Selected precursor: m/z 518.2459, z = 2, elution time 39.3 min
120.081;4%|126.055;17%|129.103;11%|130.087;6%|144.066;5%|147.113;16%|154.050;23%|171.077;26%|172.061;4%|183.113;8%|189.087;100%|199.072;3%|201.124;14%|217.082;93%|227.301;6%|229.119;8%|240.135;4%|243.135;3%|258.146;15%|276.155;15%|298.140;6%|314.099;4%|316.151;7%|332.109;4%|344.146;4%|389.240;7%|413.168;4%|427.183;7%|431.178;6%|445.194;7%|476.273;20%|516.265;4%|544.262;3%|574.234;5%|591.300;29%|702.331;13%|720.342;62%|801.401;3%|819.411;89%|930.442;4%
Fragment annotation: 147.113 y1, 276.155 y2, 389.240 y3, 476.273 y4, 591.300 y5, 720.342 y6, 819.411 y7, 217.082 b2, 316.151 b3, 445.194 b4, 129.103 y1-H2O, 130.087 y1-NH3, 258.146 y2-H2O, 702.331 y6-H2O, 801.401 y7-H2O, 930.442 y8-H2O, 199.072 b2-H2O, 298.140 b3-H2O, 427.183 b4-H2O, 189.087 a2, 183.113 int(SL-H2O), 201.124 int(SL), 229.119 int(EV), 243.135 int(LE), 314.099 int(EDS-H2O), 332.109 int(EDS), 344.146 int(VED), 431.178 int(VEDS)
Candidates:
#1 SEVEDSLEK - 99%
Formula: C42H70N10O20 | Monoisotopic mass: 1034.4768 Da | Precursor error: +0.4 ppm | Cleavages seen: 7 of 8 | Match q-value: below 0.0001 | Neutral mass: 1034.477 Da | Order not shown by the fragments: S1-E2

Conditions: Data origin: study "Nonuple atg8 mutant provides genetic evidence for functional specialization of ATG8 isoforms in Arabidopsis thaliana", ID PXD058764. Sample: Arabidopsis thaliana. Conditions of this sample: strain: Col-0; material: seedlings, 7-day-old; extract: streptavidin pull-down of biotinylated proteins, on-bead trypsin digest. The proteins underwent trypsin digestion. Acquisition: HCD on Orbitrap Exploris 480.